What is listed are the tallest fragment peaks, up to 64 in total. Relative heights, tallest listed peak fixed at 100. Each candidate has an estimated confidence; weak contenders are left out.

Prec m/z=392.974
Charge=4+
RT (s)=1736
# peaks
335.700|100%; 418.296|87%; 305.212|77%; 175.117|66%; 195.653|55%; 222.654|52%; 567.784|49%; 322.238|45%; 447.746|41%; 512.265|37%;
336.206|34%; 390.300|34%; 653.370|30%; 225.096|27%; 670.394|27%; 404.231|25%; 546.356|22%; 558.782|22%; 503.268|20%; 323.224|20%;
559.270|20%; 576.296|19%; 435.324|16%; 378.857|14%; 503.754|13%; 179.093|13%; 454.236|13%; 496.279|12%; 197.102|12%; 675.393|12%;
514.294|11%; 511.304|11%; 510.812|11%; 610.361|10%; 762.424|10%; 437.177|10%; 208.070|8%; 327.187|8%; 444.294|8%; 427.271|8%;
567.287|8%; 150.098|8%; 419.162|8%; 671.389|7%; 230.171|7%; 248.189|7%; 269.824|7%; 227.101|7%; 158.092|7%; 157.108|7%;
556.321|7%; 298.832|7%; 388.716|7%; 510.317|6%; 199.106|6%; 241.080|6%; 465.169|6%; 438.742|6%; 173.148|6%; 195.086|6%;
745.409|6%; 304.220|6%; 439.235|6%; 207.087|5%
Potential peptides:
#1 (+304.21)-IQESHPELRR: almost certain, 99%
Chemical formula: C61[13C]7H114N20[15N]2O20; Calculated mass: 1567.8755 Da; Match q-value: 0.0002; From protein: Sideroflexin-1 (SFXN1, Q9H9B4); Protein's organism: Homo sapiens; Measured neutral mass: 1567.867 Da
Peak annotations: 175.117 = y_1; 444.294 = y_3; 222.654 = y_3++; 670.394 = y_5; 335.700 = y_5++; 404.231 = y_6++; 269.824 = y_6+++; 447.746 = y_7++; 298.832 = y_7+++; 512.265 = y_8++; 576.296 = y_9++; 418.296 = b_1; 546.356 = b_2; 675.393 = b_3; 762.424 = b_4; 157.108 = y_1-H2O; 158.092 = y_1-NH3; 427.271 = y_3-NH3; 556.321 = y_4-NH3; 653.370 = y_5-NH3; 327.187 = y_5-NH3++; 438.742 = y_7-H2O++; 439.235 = y_7-NH3++; 503.268 = y_8-H2O++; 503.754 = y_8-NH3++; 567.287 = y_9-H2O++; 567.784 = y_9-NH3++; 745.409 = b_4-NH3; 390.300 = a_1; 388.716 = prec-NH3++++; 197.102 = internal-SH-CO; 199.106 = internal-PE-CO; 207.087 = internal-SH-H2O; 225.096 = internal-SH; 227.101 = internal-PE; 305.212 = cleaved tag

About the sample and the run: Species in the dataset: Homo sapiens and Bos taurus. Recorded for this sample: strain: Expi293; material: cell line tryptic peptides; treatment: Tris quench. Digestion was done with trypsin. Fragment spectra were generated by HCD and measured on Orbitrap Ascend.